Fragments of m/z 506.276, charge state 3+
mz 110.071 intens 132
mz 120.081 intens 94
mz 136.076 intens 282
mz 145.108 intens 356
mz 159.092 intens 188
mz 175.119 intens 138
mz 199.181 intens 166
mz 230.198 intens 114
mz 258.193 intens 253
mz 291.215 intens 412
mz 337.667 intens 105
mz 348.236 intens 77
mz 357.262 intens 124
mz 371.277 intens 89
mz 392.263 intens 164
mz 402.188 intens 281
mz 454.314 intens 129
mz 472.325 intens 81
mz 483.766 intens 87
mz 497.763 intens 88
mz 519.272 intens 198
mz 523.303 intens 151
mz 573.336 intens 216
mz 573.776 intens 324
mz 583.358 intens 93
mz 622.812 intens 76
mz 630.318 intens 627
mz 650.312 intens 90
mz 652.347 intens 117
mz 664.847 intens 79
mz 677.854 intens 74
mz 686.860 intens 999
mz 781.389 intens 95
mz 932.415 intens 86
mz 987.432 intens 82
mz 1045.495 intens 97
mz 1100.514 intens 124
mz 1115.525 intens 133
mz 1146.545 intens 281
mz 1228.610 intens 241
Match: (itraq4)-LITLEEEMTK(itraq4) + a sodium ion in place of a proton (+21.982 Da) (site open) [90%]
From protein: Protein disulfide-isomerase (P4hb, P09103)
Precursor neutral mass: 1515.806 Da
Assigned peaks:
291.215,y1
392.263,y2
523.303,y3
337.667,y4 2+
402.188,y5 2+
932.415,y6
1045.495,y7
1146.545,y8
573.776,y8 2+
630.318,y9 2+
258.193,b1
371.277,b2
472.325,b3
454.314,b3-H2O
230.198,a1
145.108,tag ion

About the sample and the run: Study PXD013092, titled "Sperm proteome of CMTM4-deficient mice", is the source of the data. The sample was taken from Mus musculus. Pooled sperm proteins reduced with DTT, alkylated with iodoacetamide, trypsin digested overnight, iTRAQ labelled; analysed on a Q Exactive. Experimental condition: material: sperm; itraq mix: Cmtm4 knockout and wild type. Digestion: trypsin. Which instrument? Q Exactive.